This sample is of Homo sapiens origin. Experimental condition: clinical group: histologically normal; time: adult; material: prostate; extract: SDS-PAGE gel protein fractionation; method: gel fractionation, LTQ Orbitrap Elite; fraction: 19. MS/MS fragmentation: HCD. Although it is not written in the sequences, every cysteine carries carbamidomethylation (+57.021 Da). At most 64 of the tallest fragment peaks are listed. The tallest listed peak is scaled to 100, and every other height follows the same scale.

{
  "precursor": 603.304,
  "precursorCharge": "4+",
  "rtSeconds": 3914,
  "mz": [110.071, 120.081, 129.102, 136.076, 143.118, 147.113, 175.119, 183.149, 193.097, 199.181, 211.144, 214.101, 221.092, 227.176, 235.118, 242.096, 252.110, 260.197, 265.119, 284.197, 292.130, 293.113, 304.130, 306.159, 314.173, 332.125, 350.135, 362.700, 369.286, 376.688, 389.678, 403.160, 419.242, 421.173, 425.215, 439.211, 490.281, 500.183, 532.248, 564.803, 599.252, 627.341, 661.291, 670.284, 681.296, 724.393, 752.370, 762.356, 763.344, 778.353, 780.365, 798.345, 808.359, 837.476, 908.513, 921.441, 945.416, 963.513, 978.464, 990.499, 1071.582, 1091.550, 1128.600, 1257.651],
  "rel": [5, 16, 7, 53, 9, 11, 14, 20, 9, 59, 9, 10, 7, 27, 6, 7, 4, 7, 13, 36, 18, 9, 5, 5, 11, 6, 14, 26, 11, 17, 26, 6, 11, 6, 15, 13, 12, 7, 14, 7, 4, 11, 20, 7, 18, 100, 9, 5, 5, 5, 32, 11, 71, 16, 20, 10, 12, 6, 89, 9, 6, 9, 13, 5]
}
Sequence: GDGVTHNVPIYEGYALPHAIMR
Estimated confidence: very high, 99%
Molecular formula: C108H164N30O31S; Explained intensity: 42%; Residues whose order the peaks leave open: G1-N7
What each peak is: 175.119 (y1), 306.159 (y2), 419.242 (y3), 490.281 (y4), 627.341 (y5), 314.173 (y5 2+), 724.393 (y6), 362.700 (y6 2+), 837.476 (y7), 908.513 (y8), 1071.582 (y9), 1128.600 (y10), 564.803 (y10 2+), 1257.651 (y11), 681.296 (b7), 780.365 (b8), 439.211 (b9 2+), 990.499 (b10), 762.356 (b8-H2O), 763.344 (b8-NH3), 752.370 (a8), 292.130 (internal GYA), 332.125 (internal YEG-H2O), 350.135 (internal YEG), 421.173 (internal EGYA), 110.071 (immonium H), 136.076 (immonium Y)